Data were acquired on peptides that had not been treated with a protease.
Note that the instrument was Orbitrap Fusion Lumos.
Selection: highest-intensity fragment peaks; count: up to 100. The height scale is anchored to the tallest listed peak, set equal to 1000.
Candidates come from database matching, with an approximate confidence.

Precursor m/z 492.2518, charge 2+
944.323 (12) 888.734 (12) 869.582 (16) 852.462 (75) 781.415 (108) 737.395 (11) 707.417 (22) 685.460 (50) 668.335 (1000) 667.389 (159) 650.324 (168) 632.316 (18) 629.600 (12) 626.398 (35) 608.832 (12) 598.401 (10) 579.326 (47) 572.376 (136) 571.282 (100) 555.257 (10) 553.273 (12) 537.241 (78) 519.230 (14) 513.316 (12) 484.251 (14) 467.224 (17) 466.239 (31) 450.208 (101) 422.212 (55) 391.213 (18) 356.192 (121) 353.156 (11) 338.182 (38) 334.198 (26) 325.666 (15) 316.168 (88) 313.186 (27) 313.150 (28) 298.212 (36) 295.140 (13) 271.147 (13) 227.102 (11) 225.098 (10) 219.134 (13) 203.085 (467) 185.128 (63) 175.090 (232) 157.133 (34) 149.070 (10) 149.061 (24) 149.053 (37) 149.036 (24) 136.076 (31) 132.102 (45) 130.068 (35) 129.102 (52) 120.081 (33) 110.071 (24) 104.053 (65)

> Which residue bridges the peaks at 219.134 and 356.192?
Between the peaks lies a gap of 137.058, matching histidine (H), for which the residue mass is 137.059.

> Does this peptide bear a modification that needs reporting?
No, there is none to report.

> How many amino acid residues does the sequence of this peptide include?
Its length is 9 residues.

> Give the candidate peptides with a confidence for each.
MALPSQHSL
Confidence in the match: almost certain, 99%

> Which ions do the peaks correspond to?
y1	132.102
y2	219.134
y3	356.192
y4	484.251
y5	571.282
y6	668.335
y7	781.415
y7++	391.213
y8	852.462
b2	203.085
b3	316.168
y3-H2O	338.182
y4-H2O	466.239
y4-NH3	467.224
y5-H2O	553.273
y6-H2O	650.324
y6-H2O++	325.666
a2	175.090
internal AL-CO	157.133
internal AL	185.128
internal HS	225.098
internal PSQ-H2O	295.140
internal PSQ	313.150
internal SQH	353.156
internal PSQH	450.208
internal PSQHS	537.241
imm. M	104.053
imm. H	110.071

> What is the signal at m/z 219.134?
The ion observed at m/z 219.134 is y2. It represents the last 2 residues (SL), charge 1+.

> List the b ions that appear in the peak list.
b2 and b3.